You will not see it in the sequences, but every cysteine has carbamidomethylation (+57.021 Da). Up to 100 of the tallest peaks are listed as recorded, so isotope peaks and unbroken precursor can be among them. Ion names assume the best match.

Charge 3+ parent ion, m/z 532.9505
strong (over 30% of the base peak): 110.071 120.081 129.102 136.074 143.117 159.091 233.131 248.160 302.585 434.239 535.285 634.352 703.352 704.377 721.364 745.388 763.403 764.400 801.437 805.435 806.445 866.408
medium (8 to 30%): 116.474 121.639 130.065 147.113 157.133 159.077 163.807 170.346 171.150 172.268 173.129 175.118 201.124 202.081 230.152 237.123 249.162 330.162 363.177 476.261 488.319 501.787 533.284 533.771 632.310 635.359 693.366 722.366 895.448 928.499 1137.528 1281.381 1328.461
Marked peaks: y1 +K = 147.113, y2 +T = 248.160, y3 +W = 434.239, y4 +T = 535.285, y5 +V = 634.352, y6 +E = 763.403, b4 = 363.177, b5 +I = 476.261, b8 +TSG = 721.364, y1-18 = 129.102, y2-18 = 230.152, y6-18 = 745.388, b8-18 = 703.352, a8 = 693.366, internal-VT-28 = 173.129, internal-VT = 201.124, imm(H) = 110.071, imm(W) = 159.091, y2 M+1 = 249.162, y5 M+1 = 635.359, b8 M+1 = 722.366, y6 M+1 = 764.400
Potential peptides:
1) GPHAITSGIEVTWTK 0.99
Precursor error: -0.7 ppm
Bond coverage: 9 of 14
Observed mass: 1595.830 Da

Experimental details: The sample was sourced from Aspergillus brasiliensis CBS 101740. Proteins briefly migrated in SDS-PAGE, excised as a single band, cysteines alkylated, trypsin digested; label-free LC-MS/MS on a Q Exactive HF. Sample conditions: strain: CBS 101740; material: conidia; treatment: untreated control; dose: 0 J/cm2. Digest: trypsin. The instrument used was Q Exactive HF.